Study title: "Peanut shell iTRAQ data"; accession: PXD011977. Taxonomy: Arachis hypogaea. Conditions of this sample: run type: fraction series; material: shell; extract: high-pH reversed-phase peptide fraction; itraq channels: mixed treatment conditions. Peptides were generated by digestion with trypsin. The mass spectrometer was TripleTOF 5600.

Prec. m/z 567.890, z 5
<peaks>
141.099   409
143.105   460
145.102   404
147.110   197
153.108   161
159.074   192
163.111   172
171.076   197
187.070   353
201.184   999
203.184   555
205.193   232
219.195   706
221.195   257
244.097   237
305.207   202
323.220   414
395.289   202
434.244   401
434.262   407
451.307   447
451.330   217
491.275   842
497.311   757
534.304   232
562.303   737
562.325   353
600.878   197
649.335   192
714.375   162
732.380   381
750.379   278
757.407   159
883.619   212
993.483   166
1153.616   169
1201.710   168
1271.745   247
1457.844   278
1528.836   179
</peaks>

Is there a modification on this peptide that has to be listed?
Yes, as follows: an iTRAQ 8-plex tag on the N-terminus, an iTRAQ 8-plex tag on K19 and an iTRAQ 8-plex tag on K20.

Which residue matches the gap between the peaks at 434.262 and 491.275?
The residue matching the gap of 57.013 is glycine (G), residue mass 57.021.

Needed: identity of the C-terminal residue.
Residue: lysine (K).

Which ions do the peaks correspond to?
m/z 451.307: y1 +K(itraq8)
m/z 883.619: y2 +K(itraq8)
m/z 600.878: y5^2 +STE
m/z 1271.745: y6 +A
m/z 1457.844: y8 +GE
m/z 1528.836: y9 +A
m/z 434.262: b1 +(itraq8)-E
m/z 491.275: b2 +G
m/z 562.303: b3 +A
m/z 649.335: b4 +S
m/z 750.379: b5 +T
m/z 993.483: b8 +AGD
m/z 732.380: b5-H2O
m/z 534.304: a3
m/z 305.207: whole tag

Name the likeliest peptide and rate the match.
{"(itraq8)-EGASTAGDQDAAGEASTEK(itraq8)K(itraq8)": "near certain, 99%"}